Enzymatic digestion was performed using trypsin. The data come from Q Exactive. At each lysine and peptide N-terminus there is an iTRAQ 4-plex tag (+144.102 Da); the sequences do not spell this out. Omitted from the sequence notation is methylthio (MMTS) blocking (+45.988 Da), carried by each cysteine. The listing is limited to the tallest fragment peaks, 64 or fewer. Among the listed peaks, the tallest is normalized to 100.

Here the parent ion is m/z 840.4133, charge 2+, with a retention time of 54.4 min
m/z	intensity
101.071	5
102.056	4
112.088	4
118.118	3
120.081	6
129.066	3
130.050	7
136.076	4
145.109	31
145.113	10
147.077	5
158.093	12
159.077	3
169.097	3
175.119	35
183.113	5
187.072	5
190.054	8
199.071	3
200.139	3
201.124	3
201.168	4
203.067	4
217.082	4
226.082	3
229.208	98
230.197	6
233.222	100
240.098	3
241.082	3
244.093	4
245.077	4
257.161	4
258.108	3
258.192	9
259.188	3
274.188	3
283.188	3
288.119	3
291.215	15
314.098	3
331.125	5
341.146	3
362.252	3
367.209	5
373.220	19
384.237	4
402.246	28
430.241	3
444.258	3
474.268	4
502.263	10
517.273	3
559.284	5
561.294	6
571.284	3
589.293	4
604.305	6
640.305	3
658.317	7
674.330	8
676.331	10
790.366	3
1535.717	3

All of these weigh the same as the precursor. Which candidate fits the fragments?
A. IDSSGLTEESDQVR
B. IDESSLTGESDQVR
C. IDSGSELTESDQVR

Final answer: B, IDESSLTGESDQVR. For the b and y ions, the match counts are 7 for A, 11 for B and 7 for C.

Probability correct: 99%
Marked peaks: 101.07 -> Imm-Q | 102.06 -> Imm-E | 112.09 -> Imm-R-NH3 | 145.11 -> intact tag | 158.09 -> y1-NH3 | 175.12 -> y1 | 230.20 -> a1 | 257.16 -> y2-NH3 | 258.19 -> b1 | 274.19 -> y2 | 288.12 -> internal TGE | 331.13 -> internal SDQ | 373.22 -> b2 | 384.24 -> y3-H2O | 402.25 -> y3 | 474.27 -> a3 | 502.26 -> b3 | 517.27 -> y4 | 571.28 -> b4-H2O | 589.29 -> b4 | 604.31 -> y5 | 658.32 -> b5-H2O | 676.33 -> b5 | 790.37 -> y7